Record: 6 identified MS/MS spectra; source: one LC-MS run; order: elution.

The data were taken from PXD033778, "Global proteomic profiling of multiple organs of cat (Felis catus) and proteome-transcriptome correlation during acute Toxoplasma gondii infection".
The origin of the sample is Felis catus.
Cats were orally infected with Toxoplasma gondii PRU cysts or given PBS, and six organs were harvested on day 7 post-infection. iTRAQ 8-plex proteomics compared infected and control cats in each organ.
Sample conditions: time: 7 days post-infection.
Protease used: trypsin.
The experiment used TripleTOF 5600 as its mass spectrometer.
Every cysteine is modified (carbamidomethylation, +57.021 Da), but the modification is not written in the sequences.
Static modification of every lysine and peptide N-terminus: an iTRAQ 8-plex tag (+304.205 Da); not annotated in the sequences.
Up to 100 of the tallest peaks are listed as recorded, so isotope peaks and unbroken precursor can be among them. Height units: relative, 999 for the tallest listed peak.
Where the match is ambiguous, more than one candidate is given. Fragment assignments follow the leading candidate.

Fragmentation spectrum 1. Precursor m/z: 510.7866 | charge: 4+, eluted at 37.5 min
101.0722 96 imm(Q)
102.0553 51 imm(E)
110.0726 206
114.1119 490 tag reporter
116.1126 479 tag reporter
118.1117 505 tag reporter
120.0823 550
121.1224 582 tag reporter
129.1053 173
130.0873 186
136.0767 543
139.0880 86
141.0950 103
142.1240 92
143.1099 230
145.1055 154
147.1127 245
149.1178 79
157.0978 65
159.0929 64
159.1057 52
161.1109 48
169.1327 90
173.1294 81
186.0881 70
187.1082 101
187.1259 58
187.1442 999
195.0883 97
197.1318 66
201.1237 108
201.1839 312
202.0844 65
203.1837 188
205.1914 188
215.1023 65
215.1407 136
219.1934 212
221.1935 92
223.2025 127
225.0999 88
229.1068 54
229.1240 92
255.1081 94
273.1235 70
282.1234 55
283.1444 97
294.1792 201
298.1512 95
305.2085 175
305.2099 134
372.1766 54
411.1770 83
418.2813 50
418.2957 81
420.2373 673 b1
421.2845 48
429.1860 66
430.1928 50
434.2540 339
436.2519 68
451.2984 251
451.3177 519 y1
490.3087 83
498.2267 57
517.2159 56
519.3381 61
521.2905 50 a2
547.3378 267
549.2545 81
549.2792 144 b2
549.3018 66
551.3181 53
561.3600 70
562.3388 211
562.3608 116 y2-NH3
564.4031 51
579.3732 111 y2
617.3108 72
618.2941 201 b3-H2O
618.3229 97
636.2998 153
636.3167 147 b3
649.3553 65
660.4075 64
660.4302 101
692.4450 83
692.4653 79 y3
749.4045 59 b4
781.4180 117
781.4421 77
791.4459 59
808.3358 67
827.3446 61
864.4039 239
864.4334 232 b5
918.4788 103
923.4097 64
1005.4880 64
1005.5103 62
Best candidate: DESLDVANSILQK
Chance of being right: 0.99
Runners-up: -
Bonds covered: 8 of 12
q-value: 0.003
From protein: 5'-nucleotidase (NT5C3A, A0ABI7WGX9)
Measured neutral mass: 2039.117 Da

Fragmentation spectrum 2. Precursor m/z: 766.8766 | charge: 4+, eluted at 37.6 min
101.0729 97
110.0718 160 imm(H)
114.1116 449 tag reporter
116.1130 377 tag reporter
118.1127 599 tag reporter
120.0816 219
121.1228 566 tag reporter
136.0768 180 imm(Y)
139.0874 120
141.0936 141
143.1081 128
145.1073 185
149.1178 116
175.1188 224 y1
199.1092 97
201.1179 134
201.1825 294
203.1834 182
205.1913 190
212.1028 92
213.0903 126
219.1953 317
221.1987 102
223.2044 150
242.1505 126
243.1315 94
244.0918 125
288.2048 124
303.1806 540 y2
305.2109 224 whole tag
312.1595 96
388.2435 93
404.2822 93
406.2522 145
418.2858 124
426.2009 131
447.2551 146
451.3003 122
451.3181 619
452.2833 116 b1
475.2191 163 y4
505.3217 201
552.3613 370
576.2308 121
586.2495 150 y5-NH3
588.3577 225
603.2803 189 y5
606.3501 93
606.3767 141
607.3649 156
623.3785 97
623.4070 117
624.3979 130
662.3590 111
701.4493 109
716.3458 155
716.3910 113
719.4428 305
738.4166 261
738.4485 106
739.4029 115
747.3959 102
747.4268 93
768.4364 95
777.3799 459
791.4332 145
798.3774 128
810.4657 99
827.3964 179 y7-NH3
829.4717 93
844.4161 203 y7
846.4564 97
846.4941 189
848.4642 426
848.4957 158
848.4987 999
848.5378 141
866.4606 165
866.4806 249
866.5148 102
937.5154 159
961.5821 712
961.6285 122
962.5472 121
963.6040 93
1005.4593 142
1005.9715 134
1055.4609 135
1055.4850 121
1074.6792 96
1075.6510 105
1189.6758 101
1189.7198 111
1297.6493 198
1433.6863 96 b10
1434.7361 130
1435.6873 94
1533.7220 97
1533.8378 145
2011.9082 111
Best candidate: FACNGTVIEHPEYGEVIQLQGDQR
Chance of being right: 0.90
Runners-up: -
Bonds covered: 7 of 23
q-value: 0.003
From protein: SUI1 domain-containing protein (EIF1, A0ABI7Z467)
Measured neutral mass: 3063.477 Da

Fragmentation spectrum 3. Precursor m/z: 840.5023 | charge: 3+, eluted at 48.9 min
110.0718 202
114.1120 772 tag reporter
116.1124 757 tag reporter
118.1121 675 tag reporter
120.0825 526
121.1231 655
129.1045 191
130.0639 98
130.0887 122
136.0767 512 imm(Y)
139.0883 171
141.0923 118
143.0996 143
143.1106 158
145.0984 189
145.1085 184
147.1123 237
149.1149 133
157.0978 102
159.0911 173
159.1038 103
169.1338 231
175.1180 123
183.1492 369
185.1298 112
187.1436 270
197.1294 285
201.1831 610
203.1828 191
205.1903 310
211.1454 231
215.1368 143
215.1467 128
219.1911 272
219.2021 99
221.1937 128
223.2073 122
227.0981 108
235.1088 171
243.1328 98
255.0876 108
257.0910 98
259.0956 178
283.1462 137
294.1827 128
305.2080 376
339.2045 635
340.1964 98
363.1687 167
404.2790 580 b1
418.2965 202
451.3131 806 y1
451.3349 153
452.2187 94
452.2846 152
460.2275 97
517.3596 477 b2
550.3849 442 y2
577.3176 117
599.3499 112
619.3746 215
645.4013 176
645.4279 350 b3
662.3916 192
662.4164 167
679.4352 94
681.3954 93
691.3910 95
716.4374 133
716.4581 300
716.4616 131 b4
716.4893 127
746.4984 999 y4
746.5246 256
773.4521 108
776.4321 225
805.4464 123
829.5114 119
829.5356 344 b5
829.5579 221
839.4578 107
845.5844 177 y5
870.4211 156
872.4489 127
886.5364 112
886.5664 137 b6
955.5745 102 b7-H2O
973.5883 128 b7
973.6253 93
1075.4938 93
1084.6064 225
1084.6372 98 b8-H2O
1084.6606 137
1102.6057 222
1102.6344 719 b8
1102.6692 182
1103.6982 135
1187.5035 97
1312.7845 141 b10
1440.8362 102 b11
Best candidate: VLQALGSEPIQYAVPVVK
Chance of being right: 0.99
Runners-up: -
Bonds covered: 14 of 17
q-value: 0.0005
From protein: Myosin IC (MYO1C, A0ABI8ALD7)
Measured neutral mass: 2518.485 Da

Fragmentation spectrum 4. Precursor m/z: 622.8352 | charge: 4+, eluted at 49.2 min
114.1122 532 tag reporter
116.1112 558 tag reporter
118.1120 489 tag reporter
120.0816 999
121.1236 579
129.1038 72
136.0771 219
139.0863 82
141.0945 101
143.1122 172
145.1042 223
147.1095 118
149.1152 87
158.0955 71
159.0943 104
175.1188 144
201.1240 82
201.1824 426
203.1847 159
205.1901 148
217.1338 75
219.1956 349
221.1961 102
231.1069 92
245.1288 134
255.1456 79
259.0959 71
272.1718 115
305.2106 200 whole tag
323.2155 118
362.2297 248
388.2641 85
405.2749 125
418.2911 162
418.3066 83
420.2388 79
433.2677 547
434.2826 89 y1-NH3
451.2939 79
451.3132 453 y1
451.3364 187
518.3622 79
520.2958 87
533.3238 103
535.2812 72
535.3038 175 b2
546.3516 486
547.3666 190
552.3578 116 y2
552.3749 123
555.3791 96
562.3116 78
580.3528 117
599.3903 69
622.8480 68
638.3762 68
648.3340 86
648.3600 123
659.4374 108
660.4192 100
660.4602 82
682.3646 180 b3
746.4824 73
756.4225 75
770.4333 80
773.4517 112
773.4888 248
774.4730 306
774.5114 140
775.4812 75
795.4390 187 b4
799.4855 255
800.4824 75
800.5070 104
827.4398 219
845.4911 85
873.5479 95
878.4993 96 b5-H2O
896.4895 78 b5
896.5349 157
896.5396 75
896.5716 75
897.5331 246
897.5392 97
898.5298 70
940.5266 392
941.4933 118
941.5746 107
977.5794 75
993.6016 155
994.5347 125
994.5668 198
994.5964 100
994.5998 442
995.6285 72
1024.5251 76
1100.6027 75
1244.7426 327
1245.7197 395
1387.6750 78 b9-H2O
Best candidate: TEFLTFM(+15.99)NTELAAFTK
Chance of being right: 0.90
Runners-up: -
Bonds covered: 6 of 15
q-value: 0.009
From protein: Protein S100 (S100A11, A0ABI7ZF55)
Measured neutral mass: 2487.312 Da

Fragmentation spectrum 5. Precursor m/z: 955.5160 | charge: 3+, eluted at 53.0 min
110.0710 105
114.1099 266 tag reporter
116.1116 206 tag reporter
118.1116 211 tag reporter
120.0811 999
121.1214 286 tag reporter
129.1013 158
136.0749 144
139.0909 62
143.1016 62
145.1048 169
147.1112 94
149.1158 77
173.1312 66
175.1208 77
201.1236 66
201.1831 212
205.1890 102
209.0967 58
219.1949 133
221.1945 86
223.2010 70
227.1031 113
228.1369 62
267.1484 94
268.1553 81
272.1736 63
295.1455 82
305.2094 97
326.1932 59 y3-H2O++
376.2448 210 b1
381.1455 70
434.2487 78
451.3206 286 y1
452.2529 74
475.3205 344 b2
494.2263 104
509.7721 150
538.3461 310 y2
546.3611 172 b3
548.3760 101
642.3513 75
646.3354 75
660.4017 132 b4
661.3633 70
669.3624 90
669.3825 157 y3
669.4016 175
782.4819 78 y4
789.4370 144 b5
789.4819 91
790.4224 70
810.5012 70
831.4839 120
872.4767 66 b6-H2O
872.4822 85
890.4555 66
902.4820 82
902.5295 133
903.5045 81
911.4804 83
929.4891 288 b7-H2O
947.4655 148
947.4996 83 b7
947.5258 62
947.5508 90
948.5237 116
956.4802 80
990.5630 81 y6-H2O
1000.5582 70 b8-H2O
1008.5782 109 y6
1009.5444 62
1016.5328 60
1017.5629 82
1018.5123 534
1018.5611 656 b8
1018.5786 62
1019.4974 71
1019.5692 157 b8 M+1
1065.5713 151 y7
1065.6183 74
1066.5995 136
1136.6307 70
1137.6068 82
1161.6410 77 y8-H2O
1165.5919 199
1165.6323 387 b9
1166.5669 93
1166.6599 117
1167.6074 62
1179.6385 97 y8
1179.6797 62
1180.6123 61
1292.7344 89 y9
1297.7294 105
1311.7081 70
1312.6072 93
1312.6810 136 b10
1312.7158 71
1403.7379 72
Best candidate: AVANETGAFFFLINGPEIMSK
Chance of being right: 0.99
Runners-up: -
Bonds covered: 17 of 20
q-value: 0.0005
From protein: Transitional endoplasmic reticulum ATPase (VCP, A0ABI7XMA1)
Measured neutral mass: 2863.526 Da

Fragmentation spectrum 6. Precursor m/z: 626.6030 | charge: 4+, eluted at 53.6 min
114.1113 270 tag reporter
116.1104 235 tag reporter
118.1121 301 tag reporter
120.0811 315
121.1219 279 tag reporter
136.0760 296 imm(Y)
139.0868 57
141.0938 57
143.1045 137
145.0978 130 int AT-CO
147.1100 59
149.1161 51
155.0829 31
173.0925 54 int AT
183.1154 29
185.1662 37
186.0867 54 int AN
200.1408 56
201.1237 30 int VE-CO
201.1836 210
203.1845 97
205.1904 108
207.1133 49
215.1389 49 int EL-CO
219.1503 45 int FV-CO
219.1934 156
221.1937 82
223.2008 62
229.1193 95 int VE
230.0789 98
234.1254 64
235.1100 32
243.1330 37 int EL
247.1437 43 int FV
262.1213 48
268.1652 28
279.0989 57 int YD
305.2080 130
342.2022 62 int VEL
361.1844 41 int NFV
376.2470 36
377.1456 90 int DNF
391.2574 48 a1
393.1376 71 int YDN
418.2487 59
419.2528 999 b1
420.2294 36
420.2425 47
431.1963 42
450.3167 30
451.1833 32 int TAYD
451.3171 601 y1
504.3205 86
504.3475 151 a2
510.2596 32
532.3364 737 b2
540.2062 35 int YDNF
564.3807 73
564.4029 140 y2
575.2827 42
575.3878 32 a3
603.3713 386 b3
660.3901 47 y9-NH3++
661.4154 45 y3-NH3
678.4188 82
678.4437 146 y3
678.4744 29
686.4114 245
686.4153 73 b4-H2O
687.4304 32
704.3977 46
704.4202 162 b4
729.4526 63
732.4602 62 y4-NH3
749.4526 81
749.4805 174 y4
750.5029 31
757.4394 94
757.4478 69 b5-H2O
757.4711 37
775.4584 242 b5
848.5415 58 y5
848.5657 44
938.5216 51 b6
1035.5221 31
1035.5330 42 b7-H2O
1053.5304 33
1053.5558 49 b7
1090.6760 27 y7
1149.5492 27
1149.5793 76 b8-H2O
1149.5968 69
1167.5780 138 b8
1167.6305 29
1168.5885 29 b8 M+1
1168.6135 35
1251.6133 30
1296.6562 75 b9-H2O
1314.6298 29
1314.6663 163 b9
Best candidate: NLATAYDNFVELVANLK
Chance of being right: 0.99
Runners-up: -
Bonds covered: 15 of 16
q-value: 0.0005
From protein: BRO1 domain-containing protein (PDCD6IP, A0ABI7WEA7)
Measured neutral mass: 2502.383 Da